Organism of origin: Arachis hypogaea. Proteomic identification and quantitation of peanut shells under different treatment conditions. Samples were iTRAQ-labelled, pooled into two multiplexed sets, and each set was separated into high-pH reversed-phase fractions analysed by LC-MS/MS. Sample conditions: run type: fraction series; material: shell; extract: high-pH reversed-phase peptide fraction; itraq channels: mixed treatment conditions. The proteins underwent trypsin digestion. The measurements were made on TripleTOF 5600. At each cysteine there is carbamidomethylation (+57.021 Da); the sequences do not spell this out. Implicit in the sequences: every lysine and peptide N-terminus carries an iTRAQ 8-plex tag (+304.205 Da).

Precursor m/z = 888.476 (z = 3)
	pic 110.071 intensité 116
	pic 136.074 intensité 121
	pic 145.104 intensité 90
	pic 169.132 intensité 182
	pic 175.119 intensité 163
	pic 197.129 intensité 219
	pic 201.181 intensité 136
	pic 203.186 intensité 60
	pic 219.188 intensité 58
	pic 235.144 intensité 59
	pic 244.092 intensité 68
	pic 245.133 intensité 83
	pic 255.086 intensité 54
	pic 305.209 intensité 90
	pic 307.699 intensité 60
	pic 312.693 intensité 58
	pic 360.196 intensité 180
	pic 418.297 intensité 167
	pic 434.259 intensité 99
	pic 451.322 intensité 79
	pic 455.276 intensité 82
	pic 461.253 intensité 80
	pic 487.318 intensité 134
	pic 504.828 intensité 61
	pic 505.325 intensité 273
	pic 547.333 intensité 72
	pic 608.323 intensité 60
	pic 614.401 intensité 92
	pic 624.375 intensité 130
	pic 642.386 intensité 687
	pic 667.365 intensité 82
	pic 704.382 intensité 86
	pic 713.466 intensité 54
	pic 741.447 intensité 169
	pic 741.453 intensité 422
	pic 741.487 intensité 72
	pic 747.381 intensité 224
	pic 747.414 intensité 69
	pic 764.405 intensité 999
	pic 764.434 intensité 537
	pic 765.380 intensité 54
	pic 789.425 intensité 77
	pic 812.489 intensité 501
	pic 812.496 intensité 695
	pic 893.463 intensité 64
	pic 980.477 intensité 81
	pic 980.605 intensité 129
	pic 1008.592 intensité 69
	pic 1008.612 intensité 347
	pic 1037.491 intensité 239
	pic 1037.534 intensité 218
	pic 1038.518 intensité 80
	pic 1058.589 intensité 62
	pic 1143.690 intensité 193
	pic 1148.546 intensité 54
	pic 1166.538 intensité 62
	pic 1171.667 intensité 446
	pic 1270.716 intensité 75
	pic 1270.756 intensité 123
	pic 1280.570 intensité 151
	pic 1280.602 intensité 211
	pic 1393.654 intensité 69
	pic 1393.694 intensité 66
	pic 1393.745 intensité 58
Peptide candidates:
- LSHVAPVYVINEGSEPPFFTR (high, 99%)
Mods: only the fixed ones
Formula: C117[13C]7H187N30[15N]O34
Monoisotopic mass: 2662.4062 Da
Cleavages seen: 17 of 20
From protein: HP domain-containing protein (Ahy_A04g020442, A0A445DHP5)
Position in protein: 690-710
Taxon: Arachis hypogaea
Neutral mass: 2662.406 Da
Residues the ladder does not order: P17-T20
Fragment ions: 110.071 immonium H; 136.074 immonium Y; 169.132 internal PV-CO; 175.119 y1; 197.129 internal PV; 244.092 internal NE; 305.209 intact tag; 312.693 b3-H2O(2+); 418.297 b1; 455.276 b6(2+); 487.318 b2-H2O; 505.325 b2; 614.401 a3; 624.375 b3-H2O; 642.386 b3; 667.365 y5; 741.453 b4; 747.381 y6-NH3; 764.405 y6; 812.496 b5; 893.463 y7; 980.477 y8; 1008.612 b7; 1037.491 y9; 1148.546 y10-H2O; 1166.538 y10; 1171.667 b8; 1270.756 b9; 1280.602 y11; 1393.694 y12